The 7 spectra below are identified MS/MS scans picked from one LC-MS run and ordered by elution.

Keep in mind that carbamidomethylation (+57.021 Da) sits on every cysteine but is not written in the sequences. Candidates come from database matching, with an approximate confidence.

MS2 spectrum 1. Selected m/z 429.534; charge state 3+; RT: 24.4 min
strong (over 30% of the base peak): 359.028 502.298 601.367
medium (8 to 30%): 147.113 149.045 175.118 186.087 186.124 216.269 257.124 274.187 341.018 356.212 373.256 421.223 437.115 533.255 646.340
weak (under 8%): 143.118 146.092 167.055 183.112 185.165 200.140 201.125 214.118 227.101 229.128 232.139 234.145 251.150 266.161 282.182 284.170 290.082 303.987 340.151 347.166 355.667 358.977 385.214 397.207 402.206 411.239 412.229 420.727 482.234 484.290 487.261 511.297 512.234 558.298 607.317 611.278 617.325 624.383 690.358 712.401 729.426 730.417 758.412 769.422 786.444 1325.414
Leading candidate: CEM(+15.99)PELVQHK
Conf.: 0.90
Cleavages seen: 7 of 9
Source protein: Cytoskeleton-associated protein 5 (CKAP5, A0AAA9T894)
Residues whose order the peaks leave open: C1-E2, P4-E5
Fragment assignments: 147.113 -> y1; 266.161 -> y2-18; 284.170 -> y2; 290.082 -> b2; 412.229 -> y3; 437.115 -> b3; 511.297 -> y4; 624.383 -> y5
Further peaks fit a co-eluting peptide: AGQVEVVR/2 at m/z 429.25, with 175.118 -> y1; 257.124 -> b3; 274.187 -> y2; 373.256 -> y3; 502.298 -> y4; 601.367 -> y5; 729.426 -> y6; 786.444 -> y7

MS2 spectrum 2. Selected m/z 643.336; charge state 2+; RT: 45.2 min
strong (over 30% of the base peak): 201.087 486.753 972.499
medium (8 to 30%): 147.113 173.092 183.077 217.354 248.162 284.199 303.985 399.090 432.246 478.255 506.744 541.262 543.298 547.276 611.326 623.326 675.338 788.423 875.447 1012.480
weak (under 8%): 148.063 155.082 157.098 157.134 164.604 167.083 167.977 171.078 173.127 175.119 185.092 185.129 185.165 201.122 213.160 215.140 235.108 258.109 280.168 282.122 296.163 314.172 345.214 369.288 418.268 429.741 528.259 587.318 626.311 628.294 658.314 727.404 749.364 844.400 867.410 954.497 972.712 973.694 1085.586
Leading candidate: EALPSIQDSPTK
Conf.: 0.99
Cleavages seen: 10 of 11
Source protein: Dolichyl-phosphate beta-glucosyltransferase (ALG5, A0AAA9RXW3)
Residues whose order the peaks leave open: E1-A2
Fragment assignments: 147.113 -> y1; 157.098 -> internal-PS-28; 157.134 -> internal-AL-28; 167.083 -> internal-PS-18; 173.092 -> a2; 183.077 -> b2-18; 185.092 -> internal-PS; 185.129 -> internal-AL; 201.087 -> b2; 248.162 -> y2; 296.163 -> b3-18; 314.172 -> b3; 345.214 -> y3; 432.246 -> y4; 486.753 -> y9^2; 541.262 -> internal-PSIQD; 543.298 -> y10^2; 547.276 -> y5; 628.294 -> internal-PSIQDS; 658.314 -> y6-17; 675.338 -> y6; 788.423 -> y7; 875.447 -> y8; 954.497 -> y9-18; 972.499 -> y9; 1085.586 -> y10

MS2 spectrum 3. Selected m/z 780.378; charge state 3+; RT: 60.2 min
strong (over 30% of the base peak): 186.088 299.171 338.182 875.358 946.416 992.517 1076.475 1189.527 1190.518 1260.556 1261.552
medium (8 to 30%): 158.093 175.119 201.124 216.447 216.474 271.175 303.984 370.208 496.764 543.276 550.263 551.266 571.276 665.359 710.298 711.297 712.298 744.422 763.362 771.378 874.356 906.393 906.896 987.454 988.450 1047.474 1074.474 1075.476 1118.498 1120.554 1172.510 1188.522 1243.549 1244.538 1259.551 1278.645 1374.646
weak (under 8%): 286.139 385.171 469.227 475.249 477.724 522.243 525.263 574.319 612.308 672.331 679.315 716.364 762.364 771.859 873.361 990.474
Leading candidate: QTTAPATMSTAASGATM(+15.99)GLVEQAK
Conf.: 0.90
Cleavages seen: 7 of 23
Source protein: Calcium/calmodulin-dependent protein kinase type II subunit beta (CAMK2B, Q3MHJ9)
Residues whose order the peaks leave open: Q1-T10, A12-S13, G14-A15, T16-M17, G18-L19, E21-K24
Fragment assignments: 201.124 -> y2-17; 385.171 -> b4-17; 475.249 -> y4; 496.764 -> y9^2; 574.319 -> y5; 744.422 -> y7; 990.474 -> b10; 992.517 -> y9; 1120.554 -> y11; 1259.551 -> b14-17; 1278.645 -> y13
Further peaks fit a co-eluting peptide: NALANSLYCPDYR/2 at m/z 778.86, with 175.119 -> y1; 186.088 -> b2; 299.171 -> b3; 338.182 -> y2; 370.208 -> b4; 550.263 -> y4; 710.298 -> y5; 873.361 -> y6

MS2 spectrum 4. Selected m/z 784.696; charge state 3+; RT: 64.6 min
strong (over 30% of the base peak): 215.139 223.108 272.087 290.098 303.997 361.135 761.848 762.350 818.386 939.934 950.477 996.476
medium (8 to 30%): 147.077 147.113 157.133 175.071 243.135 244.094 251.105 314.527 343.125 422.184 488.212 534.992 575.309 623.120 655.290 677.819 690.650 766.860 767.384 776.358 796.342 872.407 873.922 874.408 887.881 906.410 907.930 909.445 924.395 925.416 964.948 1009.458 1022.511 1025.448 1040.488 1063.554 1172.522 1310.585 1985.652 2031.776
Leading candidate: SSDAIDQINVHYGGVM(+15.99)NLCSR
Conf.: 0.99
Cleavages seen: 11 of 20
Source protein: Plasma membrane calcium-transporting ATPase 4 (ATP2B4, D3K0R6)
Residues whose order the peaks leave open: D6-Q7, N9-V10, G13-V15, M16-L18, C19-R21
Fragment assignments: 147.077 -> a2; 175.071 -> b2; 272.087 -> b3-18; 290.098 -> b3; 343.125 -> b4-18; 361.135 -> b4; 422.184 -> y3; 655.290 -> y11^2; 761.848 -> y13^2; 762.350 -> y13^2+i; 796.342 -> y6; 818.386 -> y14^2; 907.930 -> y16-64^2; 939.934 -> y16^2; 996.476 -> y17^2; 1009.458 -> y9; 1172.522 -> y10

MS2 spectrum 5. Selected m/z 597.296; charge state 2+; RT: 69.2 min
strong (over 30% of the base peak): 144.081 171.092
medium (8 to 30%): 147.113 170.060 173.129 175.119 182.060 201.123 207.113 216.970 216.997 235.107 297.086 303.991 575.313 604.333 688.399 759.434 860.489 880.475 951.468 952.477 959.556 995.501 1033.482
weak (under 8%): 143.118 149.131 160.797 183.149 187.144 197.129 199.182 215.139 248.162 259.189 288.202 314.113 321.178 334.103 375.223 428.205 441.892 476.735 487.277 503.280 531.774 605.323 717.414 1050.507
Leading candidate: MDSTLTAGEIR
Conf.: 0.90
Cleavages seen: 5 of 10
Residues whose order the peaks leave open: D2-S3, L5-E9
Fragment assignments: 175.119 -> y1; 288.202 -> y2; 334.103 -> b3; 531.774 -> y10^2; 759.434 -> y7; 860.489 -> y8

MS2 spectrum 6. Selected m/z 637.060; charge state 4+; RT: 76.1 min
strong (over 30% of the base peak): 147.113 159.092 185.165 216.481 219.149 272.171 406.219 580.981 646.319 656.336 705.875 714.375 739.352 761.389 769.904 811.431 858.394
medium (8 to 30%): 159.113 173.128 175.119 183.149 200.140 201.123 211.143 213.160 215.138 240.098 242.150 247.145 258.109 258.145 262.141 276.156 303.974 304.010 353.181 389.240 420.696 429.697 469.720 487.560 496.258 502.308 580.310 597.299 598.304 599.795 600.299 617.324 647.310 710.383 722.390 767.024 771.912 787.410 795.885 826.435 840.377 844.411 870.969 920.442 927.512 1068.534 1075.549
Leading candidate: FVIHCNSPIWGADKCEELLEK
Conf.: 0.90
Cleavages seen: 10 of 20
Source protein: MacroH2A.1 histone (MACROH2A1, A0AAA9T2Q5)
Residues whose order the peaks leave open: I3-S7, G11-K14, C15-L18
Fragment assignments: 147.113 -> y1; 159.092 -> immonium W; 219.149 -> a2; 247.145 -> b2; 258.145 -> y2-18; 276.156 -> y2; 389.240 -> y3; 420.696 -> b7-18^2; 429.697 -> b7^2; 469.720 -> b8-17^2; 600.299 -> y20^4; 646.319 -> y11^2; 647.310 -> b11-18^2; 739.352 -> y12^2; 767.024 -> y19^3; 795.885 -> y13^2; 840.377 -> b7-18; 844.411 -> y14^2; 858.394 -> b7; 920.442 -> y7; 1068.534 -> b9

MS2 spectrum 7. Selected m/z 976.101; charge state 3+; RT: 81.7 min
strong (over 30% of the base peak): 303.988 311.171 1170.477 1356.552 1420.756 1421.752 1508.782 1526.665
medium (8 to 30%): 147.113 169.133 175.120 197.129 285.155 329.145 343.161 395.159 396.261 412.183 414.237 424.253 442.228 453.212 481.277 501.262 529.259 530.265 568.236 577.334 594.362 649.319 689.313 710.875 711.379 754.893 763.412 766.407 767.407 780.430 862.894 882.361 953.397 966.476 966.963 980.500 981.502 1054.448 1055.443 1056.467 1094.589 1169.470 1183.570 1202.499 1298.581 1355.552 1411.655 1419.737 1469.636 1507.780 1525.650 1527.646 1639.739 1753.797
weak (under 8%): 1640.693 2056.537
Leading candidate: LENKPEDDM(+15.99)NPSELDEEYLMELEK
Conf.: 0.90
Cleavages seen: 7 of 23
Source protein: Tetratricopeptide repeat protein 1 (TTC1, Q3ZBR5)
Residues whose order the peaks leave open: L1-E6, D7-N10, P11-E13, E16-L19, M20-E23
Fragment assignments: 147.113 -> y1; 501.262 -> y4-17; 649.319 -> y5; 711.379 -> b6; 862.894 -> y14^2; 1183.570 -> y9; 1202.499 -> b10; 1298.581 -> y10; 1411.655 -> y11

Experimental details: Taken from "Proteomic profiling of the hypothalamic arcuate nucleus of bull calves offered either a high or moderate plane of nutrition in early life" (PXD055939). Sample from Bos taurus. Tissue homogenised with beads, protein extracted and digested with the PreOmics iST kit; peptides in 3% acetonitrile/0.1% formic acid analysed by label-free nanoLC-MS/MS on an M-Class UPLC coupled to a Q Exactive HF-X; MaxQuant/Andromeda search. Protease: trypsin. Fragmentation was done with HCD.